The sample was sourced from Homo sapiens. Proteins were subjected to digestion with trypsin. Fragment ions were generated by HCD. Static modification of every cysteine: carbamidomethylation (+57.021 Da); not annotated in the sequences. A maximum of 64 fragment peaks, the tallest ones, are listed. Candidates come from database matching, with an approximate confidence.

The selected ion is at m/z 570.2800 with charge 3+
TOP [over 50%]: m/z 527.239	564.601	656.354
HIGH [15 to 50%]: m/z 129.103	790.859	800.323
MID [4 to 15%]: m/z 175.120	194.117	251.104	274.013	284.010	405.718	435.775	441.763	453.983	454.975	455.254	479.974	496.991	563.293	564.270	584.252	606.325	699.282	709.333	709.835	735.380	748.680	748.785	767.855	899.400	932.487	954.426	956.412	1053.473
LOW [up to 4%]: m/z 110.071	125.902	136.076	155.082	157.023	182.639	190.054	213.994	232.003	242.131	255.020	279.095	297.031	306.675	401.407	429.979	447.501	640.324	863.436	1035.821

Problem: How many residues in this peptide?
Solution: Its length is 14 residues.

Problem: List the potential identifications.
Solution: {"KYNLHPGVTDYMDR": "strong, 90%"}

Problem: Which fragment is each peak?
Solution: 110.071 is imm(H), 136.076 is imm(Y), 155.082 is int. PG, 175.120 is y1, 405.718 is b7 2+, 455.254 is b8 2+, 527.239 is y9 2+, 563.293 is b10 2+, 564.270 is prec-H2O 3+, 564.601 is prec-NH3 3+, 584.252 is y4, 656.354 is b5, 699.282 is y5, 709.333 is y12 2+, 709.835 is y12 2+ M+1, 767.855 is b13 2+, 790.859 is y13 2+, 800.323 is y6, 899.400 is y7, 956.412 is y8, 1053.473 is y9